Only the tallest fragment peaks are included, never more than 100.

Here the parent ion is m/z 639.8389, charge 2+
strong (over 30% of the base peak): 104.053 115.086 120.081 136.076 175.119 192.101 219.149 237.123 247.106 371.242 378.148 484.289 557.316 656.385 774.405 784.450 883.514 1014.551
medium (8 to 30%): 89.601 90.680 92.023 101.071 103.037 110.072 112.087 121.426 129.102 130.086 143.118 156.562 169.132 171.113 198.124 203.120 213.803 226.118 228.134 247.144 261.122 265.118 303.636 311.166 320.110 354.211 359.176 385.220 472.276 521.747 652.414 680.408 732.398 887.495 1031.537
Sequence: YTMVQVWPVR
Reliability: 0.99
Close rivals: none found
Modifications: none
Chemical formula: C60H91N15O14S
Calculated mass: 1277.6591 Da
Precursor error: +3.3 ppm
Matched intensity: 53%
Protein match: H(+)-transporting two-sector ATPase (LOC103507511, A0A1S3CY29)
Neutral mass: 1277.663 Da
Interpreted peaks: y(1) = 175.119; y(3) = 371.242; y(4) = 557.316; y(5) = 656.385; y(6) = 784.450; y(7) = 883.514; y(8) = 1014.551; b(2) = 265.118; y(3)-NH3 = 354.211; b(2)-H2O = 247.106; b(3)-H2O = 378.148; a(2) = 237.123; internal VQ = 228.134; internal MVQ = 359.176; imm(Q) = 101.071; imm(M) = 104.053; imm(R-NH3) = 112.087; imm(Y) = 136.076

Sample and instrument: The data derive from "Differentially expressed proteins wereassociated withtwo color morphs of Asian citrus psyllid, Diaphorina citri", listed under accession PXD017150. The sample derives from Diaphorina citri. Protein digestion was performed with trypsin. Spectra were acquired on Q Exactive.